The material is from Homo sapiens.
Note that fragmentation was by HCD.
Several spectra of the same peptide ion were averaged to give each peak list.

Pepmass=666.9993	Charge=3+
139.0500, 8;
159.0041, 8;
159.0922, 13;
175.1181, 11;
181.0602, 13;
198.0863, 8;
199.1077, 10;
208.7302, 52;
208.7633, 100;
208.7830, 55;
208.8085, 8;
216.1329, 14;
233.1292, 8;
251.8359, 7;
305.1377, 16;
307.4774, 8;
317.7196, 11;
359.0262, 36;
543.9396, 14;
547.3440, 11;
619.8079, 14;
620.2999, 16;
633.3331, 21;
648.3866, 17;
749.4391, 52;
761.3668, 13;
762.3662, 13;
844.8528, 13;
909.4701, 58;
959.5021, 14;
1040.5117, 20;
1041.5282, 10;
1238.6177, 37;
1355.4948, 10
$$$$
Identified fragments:
547.3440  y5
648.3866  y6
749.4391  y7
909.4701  y8
1040.5117  y9
1238.6177  y11
619.8079  y11++
216.1329  b2
761.3668  b8
199.1077  b2-NH3
620.2999  y11++ isotope
1041.5282  y9 isotope
First choice: SKAASSQTPTMC[Carbamidomethyl]TTTVTVK
Match confidence: 0.90
Competing matches: n/a
Modifications: carbamidomethylation on C12
Elemental formula: C81H143N23O31S2
Calculated monoisotopic mass: 1997.9762 Da
Intensity explained: 38%
Cleavages seen: 7 of 18
From protein: Desmocollin-1 (DSC1, Q08554)
Residues: 443-461